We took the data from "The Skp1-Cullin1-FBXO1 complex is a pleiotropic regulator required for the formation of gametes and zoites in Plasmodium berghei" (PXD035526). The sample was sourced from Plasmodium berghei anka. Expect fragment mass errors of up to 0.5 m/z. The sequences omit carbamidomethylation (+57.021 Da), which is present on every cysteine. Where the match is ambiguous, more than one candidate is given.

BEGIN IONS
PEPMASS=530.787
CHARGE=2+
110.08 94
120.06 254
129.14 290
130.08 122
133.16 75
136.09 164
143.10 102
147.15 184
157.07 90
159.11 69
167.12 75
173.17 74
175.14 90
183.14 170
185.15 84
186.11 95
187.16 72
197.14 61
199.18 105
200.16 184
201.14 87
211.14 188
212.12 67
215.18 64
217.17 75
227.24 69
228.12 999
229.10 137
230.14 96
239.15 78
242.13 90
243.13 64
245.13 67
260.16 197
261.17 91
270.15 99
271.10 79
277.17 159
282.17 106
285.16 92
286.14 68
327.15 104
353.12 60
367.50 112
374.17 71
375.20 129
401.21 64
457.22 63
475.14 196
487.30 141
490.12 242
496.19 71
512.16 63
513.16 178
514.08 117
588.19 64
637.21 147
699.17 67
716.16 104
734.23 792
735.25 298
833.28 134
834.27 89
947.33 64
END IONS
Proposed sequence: LNVPFN(deam)DLK - 99%
Neutral mass: 1059.559 Da
Order not fixed by the main ion series: none
Marked peaks: 120.06 imm. F; 129.14 y1-H2O; 147.15 y1; 200.16 a2; 211.14 b2-NH3; 228.12 b2; 242.13 y2-H2O; 260.16 y2; 327.15 b3; 375.20 y3; 490.12 y4; 637.21 y5; 734.23 y6; 735.25 y6 iso1; 833.28 y7; 834.27 y7 iso1; 947.33 y8